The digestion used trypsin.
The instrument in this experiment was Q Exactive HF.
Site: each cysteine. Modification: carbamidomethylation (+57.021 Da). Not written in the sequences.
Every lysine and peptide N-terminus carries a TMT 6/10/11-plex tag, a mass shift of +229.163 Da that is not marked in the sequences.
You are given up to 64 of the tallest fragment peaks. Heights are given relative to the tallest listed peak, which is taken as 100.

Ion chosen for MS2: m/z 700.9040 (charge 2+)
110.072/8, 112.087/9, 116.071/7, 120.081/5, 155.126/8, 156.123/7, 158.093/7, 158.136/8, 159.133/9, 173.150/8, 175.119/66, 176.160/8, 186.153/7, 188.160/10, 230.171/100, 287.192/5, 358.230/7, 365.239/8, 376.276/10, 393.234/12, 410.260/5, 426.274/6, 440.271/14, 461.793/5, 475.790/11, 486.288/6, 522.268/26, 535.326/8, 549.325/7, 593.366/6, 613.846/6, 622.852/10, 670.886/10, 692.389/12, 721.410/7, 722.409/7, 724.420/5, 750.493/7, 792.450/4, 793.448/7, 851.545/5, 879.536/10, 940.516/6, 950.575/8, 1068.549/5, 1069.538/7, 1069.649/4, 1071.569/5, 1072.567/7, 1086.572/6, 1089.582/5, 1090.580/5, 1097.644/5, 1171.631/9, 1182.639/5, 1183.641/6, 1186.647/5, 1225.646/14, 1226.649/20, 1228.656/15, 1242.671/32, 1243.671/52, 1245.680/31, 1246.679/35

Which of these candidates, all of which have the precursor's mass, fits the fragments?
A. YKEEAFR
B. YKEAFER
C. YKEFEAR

Answer: B

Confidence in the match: confident
Annotated peaks: 230.171 (cleaved tag), 175.119 (y1+), 522.268 (y4+), 692.389 (prec-NH3++), 393.234 (b1+), 475.790 (b4++), 879.536 (b3+), 112.087 (immonium R-NH3), 365.239 (a1+), 950.575 (b4+), 750.493 (b2+), 549.325 (b5++), 158.093 (y1-NH3+), 613.846 (b6++), 120.081 (immonium F), 851.545 (a3+), 1097.644 (b5+), 1069.649 (a5+)